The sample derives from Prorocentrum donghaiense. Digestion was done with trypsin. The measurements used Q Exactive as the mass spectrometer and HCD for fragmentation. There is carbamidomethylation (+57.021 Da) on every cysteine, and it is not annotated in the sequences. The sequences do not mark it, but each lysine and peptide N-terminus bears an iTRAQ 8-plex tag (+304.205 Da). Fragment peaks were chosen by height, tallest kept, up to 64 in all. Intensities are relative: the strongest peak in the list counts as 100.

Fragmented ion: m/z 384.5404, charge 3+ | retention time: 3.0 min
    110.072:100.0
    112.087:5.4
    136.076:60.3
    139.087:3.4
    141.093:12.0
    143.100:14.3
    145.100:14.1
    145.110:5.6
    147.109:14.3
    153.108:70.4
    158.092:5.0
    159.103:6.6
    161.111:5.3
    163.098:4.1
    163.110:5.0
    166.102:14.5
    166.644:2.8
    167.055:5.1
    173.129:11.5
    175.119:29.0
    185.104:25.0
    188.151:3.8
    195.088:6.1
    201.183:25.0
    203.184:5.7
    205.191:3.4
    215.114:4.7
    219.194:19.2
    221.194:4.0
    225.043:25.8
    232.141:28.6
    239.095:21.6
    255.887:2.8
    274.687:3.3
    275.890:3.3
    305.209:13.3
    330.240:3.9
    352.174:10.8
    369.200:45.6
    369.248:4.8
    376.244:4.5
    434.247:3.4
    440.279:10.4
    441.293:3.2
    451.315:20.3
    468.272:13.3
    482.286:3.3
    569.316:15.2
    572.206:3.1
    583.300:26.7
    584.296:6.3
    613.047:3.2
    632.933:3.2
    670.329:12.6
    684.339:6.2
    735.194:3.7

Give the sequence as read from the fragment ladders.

The precursor ion (m/z 384.5404, charge 3+) has a neutral mass of 1150.599 Da.

For the y series, read from the C-terminus and start from water plus a proton (19.018):
y1 175.119: +156.101 = R
y2 232.141: +57.022 = G
y3 369.200: +137.059 = H
y4 482.286: +113.086 = L/I
y5 569.316: +87.030 = S
y6 684.339: +115.023 = D
Whole peptide (MH+) minus the last y ion: 467.27 = Y with the terminal +304.21

Stepping through the b ions from the N-terminus, beginning from a proton (1.007):
b1 468.272: +467.265 = Y with the terminal +304.21
b2 583.300: +115.028 = D
b3 670.329: +87.029 = S

Sequence matched: YDSIHGR (theoretical mass 1150.604 Da). The steps do not tell L from I, so the letters chosen there are not shown by the ladders.

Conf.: confident, 99%
Marked peaks:
  110.07 immonium H
  112.09 immonium R-NH3
  136.08 immonium Y
  158.09 y1-NH3
  175.12 y1
  185.10 y3^2+
  195.09 internal-HG
  215.11 y2-NH3
  232.14 y2
  352.17 y3-NH3
  369.20 y3
  440.28 a1
  468.27 b1
  482.29 y4
  569.32 y5
  583.30 b2
  670.33 b3
  684.34 y6